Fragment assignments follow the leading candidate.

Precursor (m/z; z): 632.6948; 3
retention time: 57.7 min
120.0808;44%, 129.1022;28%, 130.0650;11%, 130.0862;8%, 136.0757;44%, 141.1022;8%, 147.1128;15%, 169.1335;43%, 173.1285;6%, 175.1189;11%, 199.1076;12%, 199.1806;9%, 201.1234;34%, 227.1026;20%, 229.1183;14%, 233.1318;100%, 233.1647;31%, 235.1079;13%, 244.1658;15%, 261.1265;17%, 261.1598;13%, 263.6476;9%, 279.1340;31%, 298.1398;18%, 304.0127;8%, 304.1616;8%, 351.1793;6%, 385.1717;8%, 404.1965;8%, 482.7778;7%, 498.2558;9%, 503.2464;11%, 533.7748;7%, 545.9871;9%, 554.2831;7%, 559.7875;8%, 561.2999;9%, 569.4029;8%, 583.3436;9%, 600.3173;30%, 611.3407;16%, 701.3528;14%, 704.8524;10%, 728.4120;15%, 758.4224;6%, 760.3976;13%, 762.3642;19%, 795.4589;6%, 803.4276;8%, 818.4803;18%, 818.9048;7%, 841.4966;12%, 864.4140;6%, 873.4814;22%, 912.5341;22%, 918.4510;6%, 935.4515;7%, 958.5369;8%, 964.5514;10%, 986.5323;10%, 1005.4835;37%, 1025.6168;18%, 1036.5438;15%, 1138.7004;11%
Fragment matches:
* 129.1022 = y1-H2O
* 130.0862 = y1-NH3
* 147.1128 = y1
* 233.1318 = a2
* 244.1658 = y2
* 261.1265 = b2
* 298.1398 = PEA internal
* 385.1717 = PEAS internal
* 404.1965 = y3
* 498.2558 = PEASL internal
* 545.9871 = y15^3
* 600.3173 = y5
* 611.3407 = PEASLL internal
* 728.4120 = y6
* 818.4803 = y15^2
* 841.4966 = y7
* 912.5341 = y8
* 1025.6168 = y9
* 1138.7004 = y10
ID: M[+15.9949]LPEASLLIAIKPVC[+57.0215]PK
Confidence: almost certain
Modifications: oxidation on M1 and carbamidomethylation on C15; Formula: C86H150N20O23S2; Monoisotopic mass: 1895.0624 Da; Error: +0.1 ppm; Intensity explained: 37%; Bonds covered: 10 of 16; Neutral mass: 1895.063 Da

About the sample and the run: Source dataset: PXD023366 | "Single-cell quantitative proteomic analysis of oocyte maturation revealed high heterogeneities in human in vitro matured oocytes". Organism of origin: Homo sapiens. Conditions of this sample: material: oocyte (single cell); time: metaphase II; treatment: in vivo maturation. The digest was prepared with trypsin. MS/MS on Q Exactive HF, fragmentation by HCD.